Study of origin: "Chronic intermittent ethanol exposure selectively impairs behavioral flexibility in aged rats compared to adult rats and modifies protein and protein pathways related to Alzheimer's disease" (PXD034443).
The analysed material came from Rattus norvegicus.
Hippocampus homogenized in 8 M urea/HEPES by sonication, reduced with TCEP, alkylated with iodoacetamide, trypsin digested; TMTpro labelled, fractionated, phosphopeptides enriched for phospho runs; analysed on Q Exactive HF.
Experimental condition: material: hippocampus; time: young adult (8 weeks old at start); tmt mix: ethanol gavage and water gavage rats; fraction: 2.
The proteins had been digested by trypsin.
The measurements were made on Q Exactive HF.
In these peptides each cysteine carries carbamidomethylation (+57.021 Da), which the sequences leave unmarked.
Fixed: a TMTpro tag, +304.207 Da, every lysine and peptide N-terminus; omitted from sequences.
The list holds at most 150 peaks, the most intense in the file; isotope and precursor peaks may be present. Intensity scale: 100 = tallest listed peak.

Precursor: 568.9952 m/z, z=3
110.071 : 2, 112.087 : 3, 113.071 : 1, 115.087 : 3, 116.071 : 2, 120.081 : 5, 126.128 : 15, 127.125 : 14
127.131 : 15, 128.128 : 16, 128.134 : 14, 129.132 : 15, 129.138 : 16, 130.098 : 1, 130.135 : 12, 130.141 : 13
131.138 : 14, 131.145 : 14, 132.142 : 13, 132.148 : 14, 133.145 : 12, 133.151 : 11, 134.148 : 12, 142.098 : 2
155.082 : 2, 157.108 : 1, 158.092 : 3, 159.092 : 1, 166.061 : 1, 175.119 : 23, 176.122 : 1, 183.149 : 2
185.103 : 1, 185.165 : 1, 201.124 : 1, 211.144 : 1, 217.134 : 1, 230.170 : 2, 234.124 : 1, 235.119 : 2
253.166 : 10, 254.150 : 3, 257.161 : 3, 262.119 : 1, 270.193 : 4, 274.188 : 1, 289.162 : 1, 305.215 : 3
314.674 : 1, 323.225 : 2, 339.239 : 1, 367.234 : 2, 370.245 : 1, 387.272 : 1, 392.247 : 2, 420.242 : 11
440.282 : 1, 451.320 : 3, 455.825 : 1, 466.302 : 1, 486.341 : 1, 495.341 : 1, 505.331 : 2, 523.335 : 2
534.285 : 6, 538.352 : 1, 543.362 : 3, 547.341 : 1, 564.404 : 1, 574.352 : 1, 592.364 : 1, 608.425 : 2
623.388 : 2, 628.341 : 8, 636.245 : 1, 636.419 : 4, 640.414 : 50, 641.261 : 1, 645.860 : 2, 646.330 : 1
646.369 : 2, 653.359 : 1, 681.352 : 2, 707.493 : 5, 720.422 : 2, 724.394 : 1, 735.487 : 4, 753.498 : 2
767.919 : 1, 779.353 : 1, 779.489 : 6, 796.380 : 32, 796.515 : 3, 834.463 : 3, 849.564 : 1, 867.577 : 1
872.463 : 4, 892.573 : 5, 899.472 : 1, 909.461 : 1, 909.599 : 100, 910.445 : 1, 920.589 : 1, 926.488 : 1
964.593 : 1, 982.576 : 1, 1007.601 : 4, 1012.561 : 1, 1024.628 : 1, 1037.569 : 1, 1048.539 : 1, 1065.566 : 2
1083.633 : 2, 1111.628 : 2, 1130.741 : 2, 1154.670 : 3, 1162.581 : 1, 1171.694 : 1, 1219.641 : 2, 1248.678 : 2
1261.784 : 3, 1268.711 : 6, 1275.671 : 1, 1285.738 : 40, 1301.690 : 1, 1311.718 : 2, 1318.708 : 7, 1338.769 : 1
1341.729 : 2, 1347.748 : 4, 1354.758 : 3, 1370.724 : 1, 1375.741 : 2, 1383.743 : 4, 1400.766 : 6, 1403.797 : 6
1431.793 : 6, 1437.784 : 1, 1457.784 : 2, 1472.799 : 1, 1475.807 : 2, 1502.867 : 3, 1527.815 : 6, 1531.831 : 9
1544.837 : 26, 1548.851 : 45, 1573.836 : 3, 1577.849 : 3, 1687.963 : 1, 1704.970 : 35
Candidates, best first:
1) N[+0.9840]NFDLRPGVIVR [99%]
Formula: C70[13C]7H126N20[15N]2O21
Monoisotopic mass: 1703.9643 Da
Precursor mass error: -0.3 ppm
Matched intensity: 72%
Bond coverage: 11 of 11
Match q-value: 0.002
Order not fixed by the main ion series: none
Fragment annotation:
909.599  y8
640.414  y6
1285.738  y11
1704.970  parent
796.380  b4
175.119  y1
128.128  reporter
129.138  reporter
129.132  reporter
127.131  reporter
126.128  reporter
131.138  reporter
127.125  reporter
128.134  reporter
132.148  reporter
131.145  reporter
132.142  reporter
130.141  reporter
130.135  reporter
133.145  reporter
134.148  reporter
420.242  b1
133.151  reporter
1318.708  b9
1431.793  b10
779.489  y7-NH3
1268.711  y11-NH3
534.285  b2
1403.797  a10
120.081  imm. F
892.573  y8-NH3
1007.601  y9-NH3
270.193  internal-LR
543.362  y5
257.161  y2-NH3
158.092  y1-NH3
112.087  imm. R-NH3
254.150  internal-PGV
1154.670  y10-NH3
796.515  y7
305.215  whole tag
623.388  y6-NH3
367.234  internal-PGVI
681.352  b3
1219.641  b8
1065.566  b6
392.247  a1
155.082  internal-PG
387.272  y3
274.188  y2
370.245  y3-NH3
176.122  y1 isotope
466.302  internal-PGVIV
157.108  y1-H2O
909.461  b5
1171.694  y10
234.124  internal-NF-CO
1024.628  y9
779.353  b4-NH3
1048.539  b6-NH3
653.359  a3
262.119  internal-NF
486.341  y4
1301.690  b9-NH3
1037.569  a6